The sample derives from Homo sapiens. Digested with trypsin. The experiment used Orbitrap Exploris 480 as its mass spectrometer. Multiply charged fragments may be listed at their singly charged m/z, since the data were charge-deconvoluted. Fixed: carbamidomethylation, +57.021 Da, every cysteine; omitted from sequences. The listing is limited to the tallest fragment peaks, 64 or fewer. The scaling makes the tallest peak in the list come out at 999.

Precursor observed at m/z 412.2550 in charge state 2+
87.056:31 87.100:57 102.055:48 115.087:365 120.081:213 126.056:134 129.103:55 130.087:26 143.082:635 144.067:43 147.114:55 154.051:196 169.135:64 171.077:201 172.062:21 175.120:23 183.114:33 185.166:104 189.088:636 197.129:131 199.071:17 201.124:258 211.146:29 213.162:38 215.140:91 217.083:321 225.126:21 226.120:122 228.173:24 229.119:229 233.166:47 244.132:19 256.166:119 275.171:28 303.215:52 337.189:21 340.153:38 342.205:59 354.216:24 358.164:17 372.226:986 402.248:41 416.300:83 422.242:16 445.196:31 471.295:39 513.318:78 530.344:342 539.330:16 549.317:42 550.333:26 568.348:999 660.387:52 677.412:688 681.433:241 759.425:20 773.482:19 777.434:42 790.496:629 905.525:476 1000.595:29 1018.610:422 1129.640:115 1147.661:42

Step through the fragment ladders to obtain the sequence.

The precursor, m/z 412.2550 with charge state 2+, has neutral mass 822.495 Da.

y series, C-terminal residue first, counted from water plus a proton (19.018):
y1 147.114: +128.096 = K
y2 275.171: +128.057 = Q
y3 372.226: +97.055 = P
y4 471.295: +99.069 = V
y5 568.348: +97.053 = P
y6 681.433: +113.085 = L/I
The whole peptide (MH+) lies 142.07 above the last y ion, matching tentatively A + A

b ions read from the N-terminal end; the starting point is a proton (1.007):
b? 143.082: +142.075 = tentatively A + A
b? 256.166: +113.084 = L/I

Putting the steps together: {142.075}LPVPQK. This is not a full sequence. L = Leu or Ile.

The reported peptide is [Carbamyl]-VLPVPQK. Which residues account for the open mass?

142.075 = [Carbamyl]-V (calculated 142.074)
Calculated mass 822.496 Da; observed 822.495 Da.

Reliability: high
Explained peaks:
147.114 → y1
275.171 → y2
372.226 → y3
471.295 → y4
568.348 → y5
681.433 → y6
143.082 → b1
256.166 → b2
129.103 → y1-H2O
130.087 → y1-NH3
354.216 → y3-H2O
115.087 → a1
228.173 → a2
422.242 → PVPQ internal